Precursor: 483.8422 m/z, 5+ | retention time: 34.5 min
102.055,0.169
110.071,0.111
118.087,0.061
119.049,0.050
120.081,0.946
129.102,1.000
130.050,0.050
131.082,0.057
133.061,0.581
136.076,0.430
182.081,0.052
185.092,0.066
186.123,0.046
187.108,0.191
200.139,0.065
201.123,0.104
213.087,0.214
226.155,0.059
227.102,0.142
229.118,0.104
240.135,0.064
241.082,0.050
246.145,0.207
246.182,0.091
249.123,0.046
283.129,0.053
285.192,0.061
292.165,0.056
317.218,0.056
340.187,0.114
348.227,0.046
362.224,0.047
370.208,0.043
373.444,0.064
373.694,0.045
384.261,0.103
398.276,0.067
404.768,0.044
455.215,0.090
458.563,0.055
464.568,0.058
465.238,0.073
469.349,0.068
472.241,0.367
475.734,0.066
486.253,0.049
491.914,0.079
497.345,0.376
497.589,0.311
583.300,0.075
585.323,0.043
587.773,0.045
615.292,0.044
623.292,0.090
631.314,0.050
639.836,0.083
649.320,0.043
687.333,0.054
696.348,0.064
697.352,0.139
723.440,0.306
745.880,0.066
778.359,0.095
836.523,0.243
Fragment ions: 120.081 Imm-F | 136.076 Imm-Y | 497.589 y13^3 | 102.055 Imm-E | 697.352 y12^2 | 110.071 Imm-H | 778.359 b6 | 246.182 y2 | 639.836 y11^2 | 583.300 y10^2 | 465.238 y12^3 | 745.880 y13^2 | 475.734 y8^2 | 118.087 y1 | 292.165 b2 | 317.218 y3 | 631.314 b5-H2O | 486.253 int. KVEE | 585.323 y5 | 649.320 b5
Candidate: YKVEEEFPDLSKHNNHMAKV
Confidence: 0.99
Other possibilities: none in contention
Cleavages seen: 12 of 19
Source protein: creatine kinase (C7ASM1)
Position in protein: 14-33
Neutral mass: 2414.175 Da
Order not shown by the fragments: Y1-K2, V3-E5, S11-K12, H13-N15, H16-M17

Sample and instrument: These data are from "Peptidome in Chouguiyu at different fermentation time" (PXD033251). The sample analysed here came from Siniperca chuatsi. Experimental condition: material: fermented fish (Chouguiyu); treatment: spontaneous fermentation; time: 8 days fermentation; extract: peptide extract (0.01 M HCl, ethanol deproteinised). Sample preparation did not include digestion with a protease. MS/MS on Q Exactive HF, fragmentation by HCD.